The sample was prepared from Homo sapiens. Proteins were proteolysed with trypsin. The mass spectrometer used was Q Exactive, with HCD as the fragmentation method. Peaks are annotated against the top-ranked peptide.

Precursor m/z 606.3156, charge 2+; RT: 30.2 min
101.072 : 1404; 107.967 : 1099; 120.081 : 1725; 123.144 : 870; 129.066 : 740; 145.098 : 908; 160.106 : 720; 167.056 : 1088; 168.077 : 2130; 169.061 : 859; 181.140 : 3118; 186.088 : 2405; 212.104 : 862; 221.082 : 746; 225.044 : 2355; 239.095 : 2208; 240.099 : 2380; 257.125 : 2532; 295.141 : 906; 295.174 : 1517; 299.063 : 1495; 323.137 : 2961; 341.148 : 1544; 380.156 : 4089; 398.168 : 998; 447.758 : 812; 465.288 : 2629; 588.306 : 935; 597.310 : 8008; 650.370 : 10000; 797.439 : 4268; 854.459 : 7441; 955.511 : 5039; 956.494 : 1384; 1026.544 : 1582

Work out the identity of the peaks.
y6	650.37
prec-H2O 2+	597.31
y8	854.46
y9	955.51
y7	797.44
y1	181.14
y4	465.29
b3	257.13
b2	186.09
b3-NH3	240.10
b2-H2O	168.08
F immonium	120.08
y10	1026.54
b4-NH3	341.15
a1	101.07
b5-NH3	398.17
b2-NH3	169.06
internal GA	129.07

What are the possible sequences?
1. QGATGFGQGNIR[Label:13C(6)], near certain, 99%